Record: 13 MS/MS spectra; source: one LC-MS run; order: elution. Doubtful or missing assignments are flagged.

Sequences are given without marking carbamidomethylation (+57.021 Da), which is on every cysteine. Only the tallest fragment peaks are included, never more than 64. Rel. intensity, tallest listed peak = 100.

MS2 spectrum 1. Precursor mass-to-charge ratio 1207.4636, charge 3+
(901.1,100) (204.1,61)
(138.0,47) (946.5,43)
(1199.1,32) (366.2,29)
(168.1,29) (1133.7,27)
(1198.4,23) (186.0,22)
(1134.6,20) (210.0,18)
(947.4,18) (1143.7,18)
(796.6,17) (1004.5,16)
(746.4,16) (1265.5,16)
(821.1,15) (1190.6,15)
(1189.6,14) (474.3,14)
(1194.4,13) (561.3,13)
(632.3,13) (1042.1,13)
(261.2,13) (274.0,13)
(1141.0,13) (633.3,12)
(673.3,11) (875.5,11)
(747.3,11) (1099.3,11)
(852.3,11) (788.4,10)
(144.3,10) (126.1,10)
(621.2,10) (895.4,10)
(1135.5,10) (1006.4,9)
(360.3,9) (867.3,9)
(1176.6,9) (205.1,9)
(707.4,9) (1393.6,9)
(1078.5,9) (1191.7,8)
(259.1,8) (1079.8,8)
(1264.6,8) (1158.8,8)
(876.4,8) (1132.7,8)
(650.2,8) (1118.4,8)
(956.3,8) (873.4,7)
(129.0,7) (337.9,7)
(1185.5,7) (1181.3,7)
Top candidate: M(+15.99)Q(+0.98)EDEFDQGNQ(+0.98)EQEDNSNAEMEEENASNVNK (very low); alternatively M(+15.99)Q(+0.98)EDEFDQ(+0.98)GNQEQEDNSNAEMEEENASNVNK (very low); alternatively M(+15.99)Q(+0.98)EDEFDQGN(+0.98)QEQEDNSNAEMEEENASNVNK (very low); alternatively M(+15.99)QEDEFDQGN(+0.98)QEQEDNSNAEMEEENASNVNK as its M+1 isotope (very low)
Annotated peaks under the best match: {"y1-H2O": 129.0, "b2-H2O": 259.1, "y2": 261.2, "y3": 360.3, "y4": 474.3, "y5": 561.3, "b5-H2O or y6": 632.3, "b5": 650.2, "y7": 746.4, "y8": 875.5, "y8 isotope": 876.4, "b7-NH3": 895.4, "y9": 1004.5, "y20++": 1141.0, "b10-NH3": 1194.4, "y11": 1264.6, "y12": 1393.6}

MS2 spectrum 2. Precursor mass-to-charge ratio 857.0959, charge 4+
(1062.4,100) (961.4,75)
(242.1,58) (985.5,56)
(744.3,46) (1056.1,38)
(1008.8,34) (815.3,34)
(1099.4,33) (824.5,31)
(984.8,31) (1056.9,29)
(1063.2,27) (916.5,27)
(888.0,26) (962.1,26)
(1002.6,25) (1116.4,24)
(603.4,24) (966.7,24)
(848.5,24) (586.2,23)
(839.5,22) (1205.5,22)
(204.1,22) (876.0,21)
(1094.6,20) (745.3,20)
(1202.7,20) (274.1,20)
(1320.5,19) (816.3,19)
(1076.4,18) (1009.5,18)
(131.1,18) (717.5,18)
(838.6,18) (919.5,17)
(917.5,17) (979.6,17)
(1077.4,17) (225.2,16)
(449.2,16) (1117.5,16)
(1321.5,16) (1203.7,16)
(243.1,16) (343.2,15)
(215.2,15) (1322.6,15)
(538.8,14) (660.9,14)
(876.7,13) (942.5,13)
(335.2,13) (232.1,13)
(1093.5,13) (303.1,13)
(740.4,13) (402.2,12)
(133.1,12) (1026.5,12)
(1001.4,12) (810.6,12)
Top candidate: IQCAAGYEQSEHNVCQ(+0.98)DIDECTAGTHNCR as its M+1 isotope (low); alternatively IQCAAGYEQSEHN(+0.98)VCQ(+0.98)DIDECTAGTHNCR (very low); alternatively IQCAAGYEQ(+0.98)SEHNVCQ(+0.98)DIDECTAGTHNCR (very low)
Annotated peaks under the best match: {"y3++ or b2-NH3": 225.2, "b2": 242.1, "y2": 335.2, "b3": 402.2, "y3": 449.2, "y9++": 538.8, "y4": 586.2, "y10++": 603.4, "y11++": 660.9, "y12++": 717.5, "y6": 744.3, "y6 isotope": 745.3, "y7": 815.3, "y7 isotope": 816.3, "y14++": 839.5, "y8": 916.5, "y8 isotope": 917.5, "y15++": 919.5, "y24+++": 961.4, "y25+++": 984.8, "y26+++": 1008.8, "y9": 1076.4, "y18++": 1094.6, "y20++": 1202.7, "y10": 1205.5, "y11": 1320.5, "y11 isotope": 1321.5}

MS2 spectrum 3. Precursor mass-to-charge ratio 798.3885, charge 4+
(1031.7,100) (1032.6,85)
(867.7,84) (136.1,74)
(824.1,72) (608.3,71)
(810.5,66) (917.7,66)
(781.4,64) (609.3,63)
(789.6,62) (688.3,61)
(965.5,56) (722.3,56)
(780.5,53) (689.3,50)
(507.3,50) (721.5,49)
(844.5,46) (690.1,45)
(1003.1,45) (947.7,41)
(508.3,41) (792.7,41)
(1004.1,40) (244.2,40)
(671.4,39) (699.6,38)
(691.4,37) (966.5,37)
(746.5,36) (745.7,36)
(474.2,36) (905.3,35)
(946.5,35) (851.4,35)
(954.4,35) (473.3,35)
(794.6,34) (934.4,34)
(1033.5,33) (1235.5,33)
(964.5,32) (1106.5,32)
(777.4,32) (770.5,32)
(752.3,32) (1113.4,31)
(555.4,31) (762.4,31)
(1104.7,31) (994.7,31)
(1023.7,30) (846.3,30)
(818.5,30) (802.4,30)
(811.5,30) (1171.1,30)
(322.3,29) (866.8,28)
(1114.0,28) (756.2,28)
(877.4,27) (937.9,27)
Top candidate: RPSCDIDKPPPNIELTGNGYNELTGQ(+0.98)FR as its M+1 isotope (medium); alternatively RPSCDIDKPPPN(+0.98)IELTGNGYNELTGQFR as its M+1 isotope (very low); alternatively RPSCDIDKPPPN(+0.98)IELTGN(+0.98)GYNELTGQFR (very low)
Annotated peaks under the best match: {"imm Y": 136.1, "y2": 322.3, "y4": 508.3, "y5": 609.3, "y6": 722.3, "b14++": 810.5, "y7": 851.4, "b15++": 866.8, "b16++": 917.7, "b8-H2O": 954.4, "y17++": 964.5, "y8": 965.5, "y8 isotope": 966.5, "b18++": 1003.1, "b19++": 1031.7, "b20++": 1113.4}

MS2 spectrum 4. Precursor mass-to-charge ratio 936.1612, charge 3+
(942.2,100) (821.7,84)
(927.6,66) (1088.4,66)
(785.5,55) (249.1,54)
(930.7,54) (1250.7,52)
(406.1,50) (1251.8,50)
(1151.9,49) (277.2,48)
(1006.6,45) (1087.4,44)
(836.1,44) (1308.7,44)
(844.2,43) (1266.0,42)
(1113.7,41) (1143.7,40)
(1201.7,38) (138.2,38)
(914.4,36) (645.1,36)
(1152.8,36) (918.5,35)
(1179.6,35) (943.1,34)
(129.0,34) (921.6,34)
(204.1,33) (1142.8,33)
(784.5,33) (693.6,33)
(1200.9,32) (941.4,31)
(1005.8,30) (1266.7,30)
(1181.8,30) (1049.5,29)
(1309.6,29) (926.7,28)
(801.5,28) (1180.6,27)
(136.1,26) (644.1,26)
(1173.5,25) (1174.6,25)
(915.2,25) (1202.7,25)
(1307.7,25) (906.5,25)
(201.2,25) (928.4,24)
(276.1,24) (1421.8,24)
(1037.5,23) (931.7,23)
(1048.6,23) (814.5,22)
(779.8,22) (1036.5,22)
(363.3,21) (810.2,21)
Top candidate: YLEVQYKPQVHIQ(+0.98)MTYPLQGLTR (fairly high); alternatively YLEVQYKPQVHIQMTYPLQ(+0.98)GLTR (very low)
Too few site-determining ions to place the modification firmly.
Annotated peaks under the best match: {"imm Y": 136.1, "a2": 249.1, "y2": 276.1, "b2": 277.2, "b3": 406.1, "b11++": 693.6, "y13++": 779.8, "y7": 784.5, "b13++": 814.5, "y21+++": 844.2, "b7-H2O": 906.5, "b15++": 930.7, "y16++": 942.2, "y9": 1048.6, "y18++": 1087.4, "y19++": 1151.9, "y10": 1179.6, "y10 isotope": 1180.6, "b20-H2O++ or y20++": 1200.9, "y21++ or b21++": 1266.0, "b22-H2O++": 1307.7, "y11": 1308.7, "y11 isotope": 1309.6, "y12": 1421.8}

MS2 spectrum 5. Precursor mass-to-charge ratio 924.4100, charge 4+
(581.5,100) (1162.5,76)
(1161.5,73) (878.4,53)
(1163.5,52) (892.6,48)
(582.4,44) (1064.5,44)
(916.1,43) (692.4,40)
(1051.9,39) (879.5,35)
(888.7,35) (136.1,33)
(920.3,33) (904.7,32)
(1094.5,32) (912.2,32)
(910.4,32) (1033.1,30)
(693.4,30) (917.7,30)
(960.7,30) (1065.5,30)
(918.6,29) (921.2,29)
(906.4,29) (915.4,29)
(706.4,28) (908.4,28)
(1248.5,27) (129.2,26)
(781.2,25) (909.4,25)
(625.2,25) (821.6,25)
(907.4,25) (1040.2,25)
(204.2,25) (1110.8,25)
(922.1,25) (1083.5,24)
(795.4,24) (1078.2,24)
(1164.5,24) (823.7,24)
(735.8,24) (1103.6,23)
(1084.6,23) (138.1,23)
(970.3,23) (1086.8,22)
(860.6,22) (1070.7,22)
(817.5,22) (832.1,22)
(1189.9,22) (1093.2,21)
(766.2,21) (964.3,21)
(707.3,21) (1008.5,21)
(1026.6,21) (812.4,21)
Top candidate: ADDKVYPGEQYTYMLLATEEQ(+0.98)SPGEGDGNCVTR (very low); alternatively ADDKVYPGEQ(+0.98)YTYMLLATEEQSPGEGDGNCVTR (very low); alternatively ADDKVYPGEQYTYMLLATEEQSPGEGDGNCVTR as its M+1 isotope (very low)
Annotated peaks under the best match: {"imm Y": 136.1, "y11++": 581.5, "b6": 692.4, "y6": 706.4, "b13++": 766.2, "y7": 821.6, "y8": 878.4, "y8 isotope": 879.5, "y17++": 904.7, "precursor-H2O++++": 920.3, "y19-H2O++": 1008.5, "y10": 1064.5, "y10 isotope": 1065.5, "y20++": 1083.5, "b10": 1103.6, "y11": 1161.5, "y12": 1248.5}

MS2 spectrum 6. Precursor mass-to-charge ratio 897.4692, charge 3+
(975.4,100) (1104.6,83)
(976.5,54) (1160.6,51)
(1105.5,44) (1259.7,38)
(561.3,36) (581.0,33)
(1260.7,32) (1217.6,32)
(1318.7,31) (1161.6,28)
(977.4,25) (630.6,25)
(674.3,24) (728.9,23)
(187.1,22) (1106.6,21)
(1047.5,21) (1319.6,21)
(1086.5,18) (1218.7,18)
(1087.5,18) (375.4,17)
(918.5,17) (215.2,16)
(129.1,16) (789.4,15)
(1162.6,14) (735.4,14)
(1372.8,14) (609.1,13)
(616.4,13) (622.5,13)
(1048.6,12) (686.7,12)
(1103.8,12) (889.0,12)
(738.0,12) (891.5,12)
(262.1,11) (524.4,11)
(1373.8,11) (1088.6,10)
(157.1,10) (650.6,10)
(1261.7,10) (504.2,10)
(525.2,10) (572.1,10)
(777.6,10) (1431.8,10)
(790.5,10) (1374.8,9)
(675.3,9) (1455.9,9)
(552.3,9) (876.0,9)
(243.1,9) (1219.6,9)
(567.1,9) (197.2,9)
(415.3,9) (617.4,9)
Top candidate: GVQ(+0.98)IQAHPSQLVLTLEGEDLGELDK (low); alternatively GVQIQ(+0.98)AHPSQLVLTLEGEDLGELDK (low)
Too few site-determining ions to place the modification firmly.
Annotated peaks under the best match: {"a2 or y1-H2O": 129.1, "b2": 157.1, "y2": 262.1, "y3": 375.4, "y4": 504.2, "b10++": 524.4, "y5": 561.3, "b11++": 581.0, "b12++": 630.6, "y6": 674.3, "y6 isotope": 675.3, "b14-NH3++ or b14-H2O++": 728.9, "b7": 735.4, "y7": 789.4, "y7 isotope": 790.5, "y8": 918.5, "y9": 975.4, "y9 isotope": 976.5, "b10": 1047.5, "b10 isotope": 1048.6, "y10-H2O": 1086.5, "y10": 1104.6, "y10 isotope": 1105.5, "b11": 1160.6, "b11 isotope": 1161.6, "y11": 1217.6, "y11 isotope": 1218.7, "b12": 1259.7, "b12 isotope": 1260.7, "y12": 1318.7, "y12 isotope": 1319.6, "b13": 1372.8, "b13 isotope": 1373.8, "y13": 1431.8}

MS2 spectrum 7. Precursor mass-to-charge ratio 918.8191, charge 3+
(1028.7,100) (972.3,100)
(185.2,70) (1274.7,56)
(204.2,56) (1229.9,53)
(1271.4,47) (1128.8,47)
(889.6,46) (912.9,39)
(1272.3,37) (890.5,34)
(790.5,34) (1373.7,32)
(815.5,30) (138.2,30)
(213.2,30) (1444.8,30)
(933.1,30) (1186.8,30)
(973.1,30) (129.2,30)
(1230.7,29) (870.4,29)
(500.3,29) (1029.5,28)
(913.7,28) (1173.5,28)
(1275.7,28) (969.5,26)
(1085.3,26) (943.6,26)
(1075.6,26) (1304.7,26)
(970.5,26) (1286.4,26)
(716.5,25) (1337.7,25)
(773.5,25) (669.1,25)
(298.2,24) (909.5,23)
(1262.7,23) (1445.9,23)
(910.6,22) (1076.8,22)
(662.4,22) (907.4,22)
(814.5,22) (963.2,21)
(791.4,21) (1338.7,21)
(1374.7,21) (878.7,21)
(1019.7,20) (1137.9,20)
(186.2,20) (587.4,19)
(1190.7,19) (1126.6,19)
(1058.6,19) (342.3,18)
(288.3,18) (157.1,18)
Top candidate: VLTGN(+0.98)PRLDLQEINNWVQAQMKGK as its M+1 isotope (very low); alternatively VLTGNPRLDLQEINN(+0.98)WVQAQMKGK as its M+1 isotope (very low); alternatively VLTGNPRLDLQ(+0.98)EINNWVQ(+0.98)AQMKGK (very low)
Annotated peaks under the best match: {"y1-H2O": 129.2, "a2": 185.2, "y2": 204.2, "b2": 213.2, "y6": 662.4, "y13++ or y7-NH3": 773.5, "y7": 790.5, "y7 isotope": 791.4, "y8": 889.6, "precursor-H2O+++": 912.9, "b16++": 933.1, "y9-NH3": 1058.6, "y9": 1075.6, "y9 isotope": 1076.8, "b11-H2O": 1190.7, "y22++": 1271.4, "b23++": 1304.7, "b12": 1337.7, "b12 isotope": 1338.7}

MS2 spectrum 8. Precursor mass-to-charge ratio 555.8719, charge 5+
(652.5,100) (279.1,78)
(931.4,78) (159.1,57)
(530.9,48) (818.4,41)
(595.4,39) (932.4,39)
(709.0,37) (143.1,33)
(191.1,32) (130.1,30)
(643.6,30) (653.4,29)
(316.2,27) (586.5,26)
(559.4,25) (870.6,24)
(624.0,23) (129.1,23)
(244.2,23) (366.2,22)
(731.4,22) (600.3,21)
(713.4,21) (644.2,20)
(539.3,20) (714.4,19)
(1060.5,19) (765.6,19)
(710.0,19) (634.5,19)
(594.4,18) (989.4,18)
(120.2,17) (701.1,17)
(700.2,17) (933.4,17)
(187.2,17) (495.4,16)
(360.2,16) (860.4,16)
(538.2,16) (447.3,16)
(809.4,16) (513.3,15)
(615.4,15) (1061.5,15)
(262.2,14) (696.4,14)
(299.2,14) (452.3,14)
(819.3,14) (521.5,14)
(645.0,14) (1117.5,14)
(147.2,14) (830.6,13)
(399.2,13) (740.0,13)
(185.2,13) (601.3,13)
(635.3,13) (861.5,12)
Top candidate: SMGGKEDLIWELLNQ(+0.98)AQ(+0.98)EHFGKDK (medium); alternatively SMGGKEDLIWELLN(+0.98)QAQ(+0.98)EHFGKDK (very low)
Too few site-determining ions to place the modification firmly.
Annotated peaks under the best match: {"imm F": 120.2, "y1-H2O": 129.1, "y1": 147.2, "imm W": 159.1, "a2": 191.1, "y2-H2O": 244.2, "y2": 262.2, "y6++": 366.2, "y4": 447.3, "y8++": 495.4, "y9++": 530.9, "b10++": 559.4, "y5": 594.4, "y10++": 595.4, "b11++": 624.0, "y11++": 652.5, "y12++": 709.0, "y6-H2O": 713.4, "y6": 731.4, "y13++": 765.6, "b8": 818.4, "b8 isotope": 819.3, "y7": 860.4, "b9": 931.4, "b9 isotope": 932.4, "y8": 989.4, "y9": 1060.5, "y9 isotope": 1061.5, "b10": 1117.5}

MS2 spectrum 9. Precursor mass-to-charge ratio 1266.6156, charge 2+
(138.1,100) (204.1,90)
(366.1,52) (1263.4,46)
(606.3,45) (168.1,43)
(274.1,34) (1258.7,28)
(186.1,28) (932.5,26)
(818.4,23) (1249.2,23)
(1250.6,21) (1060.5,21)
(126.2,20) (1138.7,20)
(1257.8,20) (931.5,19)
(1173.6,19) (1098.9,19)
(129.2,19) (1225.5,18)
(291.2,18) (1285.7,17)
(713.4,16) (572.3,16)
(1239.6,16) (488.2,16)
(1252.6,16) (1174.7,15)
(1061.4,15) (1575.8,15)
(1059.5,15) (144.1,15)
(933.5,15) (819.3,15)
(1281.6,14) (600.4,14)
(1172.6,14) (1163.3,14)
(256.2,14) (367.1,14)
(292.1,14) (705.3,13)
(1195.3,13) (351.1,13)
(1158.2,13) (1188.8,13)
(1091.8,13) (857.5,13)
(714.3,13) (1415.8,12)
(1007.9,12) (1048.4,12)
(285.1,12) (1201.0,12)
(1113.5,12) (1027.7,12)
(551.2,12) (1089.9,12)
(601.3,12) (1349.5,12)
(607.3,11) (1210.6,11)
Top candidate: SMGGKEDLIWELLNQAQ(+0.98)EHFGK as its M+1 isotope (low); alternatively SMGGKEDLIWELLNQ(+0.98)AQEHFGK as its M+1 isotope (very low)
Annotated peaks under the best match: {"y1-H2O": 129.2, "y2-H2O": 186.1, "y2": 204.1, "y3": 351.1, "y4": 488.2, "b6-H2O": 572.3, "y5-NH3": 600.4, "b7": 705.3, "b8": 818.4, "b8 isotope": 819.3, "y14++": 857.5, "b9": 931.5, "y9": 1059.5, "y10": 1172.6, "y11": 1285.7}

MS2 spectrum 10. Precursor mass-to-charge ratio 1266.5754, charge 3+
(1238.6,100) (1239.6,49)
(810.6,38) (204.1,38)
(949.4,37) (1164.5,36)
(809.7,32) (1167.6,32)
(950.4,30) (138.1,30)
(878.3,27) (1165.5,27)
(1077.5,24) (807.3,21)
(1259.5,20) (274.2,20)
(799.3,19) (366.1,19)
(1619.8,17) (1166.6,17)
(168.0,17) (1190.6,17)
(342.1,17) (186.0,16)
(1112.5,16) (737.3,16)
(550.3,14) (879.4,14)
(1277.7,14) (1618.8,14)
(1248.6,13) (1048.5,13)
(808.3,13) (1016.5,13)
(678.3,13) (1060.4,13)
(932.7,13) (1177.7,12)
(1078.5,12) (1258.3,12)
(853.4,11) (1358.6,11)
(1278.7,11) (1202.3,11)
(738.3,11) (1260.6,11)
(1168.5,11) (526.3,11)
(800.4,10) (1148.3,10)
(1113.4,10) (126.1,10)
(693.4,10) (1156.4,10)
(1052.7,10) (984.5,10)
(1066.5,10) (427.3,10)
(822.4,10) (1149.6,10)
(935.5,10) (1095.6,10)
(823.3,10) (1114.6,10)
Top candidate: YFLAELLSEPNQTEN(+0.98)DALEPEDLSQAAEQDEMR as its M+1 isotope (medium); alternatively YFLAELLSEPNQ(+0.98)TENDALEPEDLSQAAEQDEMR as its M+1 isotope (very low)
Annotated peaks under the best match: {"y4": 550.3, "y5": 678.3, "b6": 737.3, "y6": 807.3, "y6 isotope": 808.3, "y14++": 809.7, "y7": 878.3, "y7 isotope": 879.4, "y8": 949.4, "b18-H2O++": 1016.5, "b9-H2O": 1048.5, "y9-NH3": 1060.4, "b9": 1066.5, "y9": 1077.5, "y9 isotope": 1078.5, "y10": 1164.5, "y10 isotope": 1165.5, "b11 or y11": 1277.7, "y14 or b14-NH3": 1618.8}

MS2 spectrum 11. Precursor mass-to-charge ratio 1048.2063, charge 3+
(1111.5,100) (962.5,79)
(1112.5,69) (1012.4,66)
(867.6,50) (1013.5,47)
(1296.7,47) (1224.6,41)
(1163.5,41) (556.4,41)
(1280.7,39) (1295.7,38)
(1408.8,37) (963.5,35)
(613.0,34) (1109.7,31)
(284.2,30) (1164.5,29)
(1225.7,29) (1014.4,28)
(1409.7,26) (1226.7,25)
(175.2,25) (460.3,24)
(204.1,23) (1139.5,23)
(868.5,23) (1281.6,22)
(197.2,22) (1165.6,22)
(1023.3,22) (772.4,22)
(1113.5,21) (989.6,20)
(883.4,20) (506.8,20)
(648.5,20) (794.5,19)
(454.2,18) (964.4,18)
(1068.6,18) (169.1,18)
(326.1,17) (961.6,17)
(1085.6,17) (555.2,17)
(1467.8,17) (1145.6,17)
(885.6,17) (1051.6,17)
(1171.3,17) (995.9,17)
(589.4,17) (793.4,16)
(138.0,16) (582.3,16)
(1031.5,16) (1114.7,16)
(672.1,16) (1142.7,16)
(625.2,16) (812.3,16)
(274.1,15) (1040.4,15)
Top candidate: SVHPYEVAEVIALPVEQGNFPYLQ(+0.98)WVR as its M+1 isotope (medium); alternatively SVHPYEVAEVIALPVEQ(+0.98)GNFPYLQ(+0.98)WVR (very low)
Annotated peaks under the best match: {"b2-H2O": 169.1, "y1": 175.2, "y2": 274.1, "y3": 460.3, "b9++": 506.8, "b10++": 556.4, "y4": 589.4, "b11++": 613.0, "b12++": 648.5, "b7": 812.3, "y14++ or b16++": 867.6, "b8": 883.4, "y7": 962.5, "y7 isotope": 963.5, "b9": 1012.4, "b9 isotope": 1013.5, "y8": 1109.7, "b10": 1111.5, "b10 isotope": 1112.5, "b21++": 1139.5, "b11": 1224.6, "b11 isotope": 1225.7, "y10": 1280.7, "y10 isotope": 1281.6, "b12": 1295.7, "y11 or b13": 1408.8}

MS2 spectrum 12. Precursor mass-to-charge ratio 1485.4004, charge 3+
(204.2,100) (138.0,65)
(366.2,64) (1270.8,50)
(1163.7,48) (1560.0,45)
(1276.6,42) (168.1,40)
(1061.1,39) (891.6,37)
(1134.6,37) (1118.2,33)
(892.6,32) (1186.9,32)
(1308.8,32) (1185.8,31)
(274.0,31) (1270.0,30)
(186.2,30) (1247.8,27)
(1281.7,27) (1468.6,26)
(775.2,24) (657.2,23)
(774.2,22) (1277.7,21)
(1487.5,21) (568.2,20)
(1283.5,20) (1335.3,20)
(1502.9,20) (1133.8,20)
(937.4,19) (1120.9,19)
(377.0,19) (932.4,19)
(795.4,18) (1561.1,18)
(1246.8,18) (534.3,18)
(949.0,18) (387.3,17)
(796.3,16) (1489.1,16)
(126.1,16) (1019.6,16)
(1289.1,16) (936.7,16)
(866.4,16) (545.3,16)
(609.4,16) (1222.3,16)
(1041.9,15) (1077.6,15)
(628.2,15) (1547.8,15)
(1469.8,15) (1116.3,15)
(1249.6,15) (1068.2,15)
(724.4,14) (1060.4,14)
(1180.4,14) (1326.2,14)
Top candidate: AGFEWNEDGAGTTPSPGLQPAHLTFPLDYHLN(+0.98)QPFIFVLR (medium); alternatively AGFEWNEDGAGTTPSPGLQPAHLTFPLDYHLNQ(+0.98)PFIFVLR (very low)
Too few site-determining ions to place the modification firmly.
Annotated peaks under the best match: {"y3 or b4-H2O": 387.3, "y4": 534.3, "y9++ or b11++": 568.2, "y7": 891.6, "b8-NH3": 932.4, "y15++": 937.4, "y8": 1019.6, "b10-NH3": 1060.4, "y17++": 1061.1, "b10": 1077.6, "y9": 1134.6, "y10": 1247.8, "y21++ or b35+++": 1270.0, "y12": 1547.8, "y27++": 1560.0}

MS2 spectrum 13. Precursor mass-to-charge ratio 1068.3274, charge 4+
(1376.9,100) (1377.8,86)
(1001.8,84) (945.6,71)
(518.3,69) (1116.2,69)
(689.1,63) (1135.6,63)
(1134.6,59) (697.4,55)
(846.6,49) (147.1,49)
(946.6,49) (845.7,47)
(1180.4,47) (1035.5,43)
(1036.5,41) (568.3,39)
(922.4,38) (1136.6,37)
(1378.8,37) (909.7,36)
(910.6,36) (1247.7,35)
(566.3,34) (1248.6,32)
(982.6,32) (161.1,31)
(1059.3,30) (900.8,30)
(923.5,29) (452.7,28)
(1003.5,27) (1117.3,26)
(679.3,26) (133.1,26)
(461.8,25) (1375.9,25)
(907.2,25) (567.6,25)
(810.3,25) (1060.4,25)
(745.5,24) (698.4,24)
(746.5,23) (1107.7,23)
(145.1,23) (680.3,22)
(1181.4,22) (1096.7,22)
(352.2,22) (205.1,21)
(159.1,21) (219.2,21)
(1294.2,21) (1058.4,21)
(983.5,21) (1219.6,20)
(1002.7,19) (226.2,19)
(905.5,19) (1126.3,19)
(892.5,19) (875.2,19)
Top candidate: TIHLTMPQLVLQGSYDLQDLLAQ(+0.98)AELPAILHTELNLQK as its M+1 isotope (very low); alternatively TIHLTMPQLVLQ(+0.98)GSYDLQDLLAQAELPAILHTELNLQ(+0.98)K (very low); alternatively TIHLTMPQ(+0.98)LVLQGSYDLQDLLAQAELPAILHTELNLQ(+0.98)K (very low); alternatively TIHLTMPQLVLQGSYDLQ(+0.98)DLLAQAELPAILHTELNLQ(+0.98)K (very low)
Annotated peaks under the best match: {"y1": 147.1, "b3": 352.2, "b8++": 461.8, "b9++": 518.3, "b5": 566.3, "b10++": 568.3, "b6-H2O": 679.3, "b6": 697.4, "b6 isotope": 698.4, "y13++": 745.5, "y14++": 810.3, "y7 or y15++": 845.7, "b8-NH3": 905.5, "b8": 922.4, "b8 isotope": 923.5, "y17++": 945.6, "y8": 982.6, "y8 isotope": 983.5, "b9": 1035.5, "y19++": 1058.4, "y20++": 1116.2, "y21++": 1180.4, "b11": 1247.7, "b11 isotope": 1248.6, "y23++": 1294.2, "y24++ or b12": 1375.9, "y12": 1376.9, "y12 isotope": 1377.8}

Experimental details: Sample from Homo sapiens. Digestion protease: trypsin. Instrument and fragmentation method: Orbitrap Fusion Lumos, HCD. Expect fragment mass errors of up to 0.5 m/z.